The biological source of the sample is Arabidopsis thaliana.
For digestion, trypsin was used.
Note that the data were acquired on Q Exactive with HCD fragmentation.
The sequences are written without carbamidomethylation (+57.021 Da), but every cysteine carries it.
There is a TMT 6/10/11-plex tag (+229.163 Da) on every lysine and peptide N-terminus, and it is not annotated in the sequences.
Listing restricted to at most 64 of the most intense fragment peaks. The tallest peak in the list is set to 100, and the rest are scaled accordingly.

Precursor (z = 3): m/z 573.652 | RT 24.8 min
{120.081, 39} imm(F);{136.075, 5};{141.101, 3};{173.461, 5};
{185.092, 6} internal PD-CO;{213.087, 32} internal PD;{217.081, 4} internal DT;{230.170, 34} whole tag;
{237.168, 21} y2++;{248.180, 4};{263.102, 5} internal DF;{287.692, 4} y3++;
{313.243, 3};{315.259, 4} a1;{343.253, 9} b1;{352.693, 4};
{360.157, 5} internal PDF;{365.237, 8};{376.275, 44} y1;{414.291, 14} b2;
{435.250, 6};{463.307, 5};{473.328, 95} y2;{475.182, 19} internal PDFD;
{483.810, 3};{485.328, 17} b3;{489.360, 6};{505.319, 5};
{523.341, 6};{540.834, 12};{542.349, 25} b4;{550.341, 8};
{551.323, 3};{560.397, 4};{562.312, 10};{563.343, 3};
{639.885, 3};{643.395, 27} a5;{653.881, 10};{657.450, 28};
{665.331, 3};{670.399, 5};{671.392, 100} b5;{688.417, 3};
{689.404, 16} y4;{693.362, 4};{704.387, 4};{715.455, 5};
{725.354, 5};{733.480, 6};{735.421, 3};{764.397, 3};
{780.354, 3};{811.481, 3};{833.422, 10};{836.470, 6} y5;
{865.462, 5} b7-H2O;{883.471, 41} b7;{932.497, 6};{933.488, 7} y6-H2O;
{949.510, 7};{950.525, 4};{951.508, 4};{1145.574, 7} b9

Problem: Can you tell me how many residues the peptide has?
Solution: 12 residues long.

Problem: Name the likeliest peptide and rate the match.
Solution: {"LAAGEPDFDTPK": "99%"}

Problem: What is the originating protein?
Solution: Bifunctional aspartate aminotransferase and glutamate/aspartate-prephenate aminotransferase (PAT, Q9SIE1), residues 104 to 115 (not unique: other genes encoding it, 1).

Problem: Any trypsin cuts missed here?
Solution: There are none.

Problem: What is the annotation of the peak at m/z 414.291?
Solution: The signal at m/z 414.291 corresponds to b2, namely the first 2 residues (LA), charge 1+.

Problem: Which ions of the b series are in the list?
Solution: b1, b2, b3, b4, b5, b7 and b9.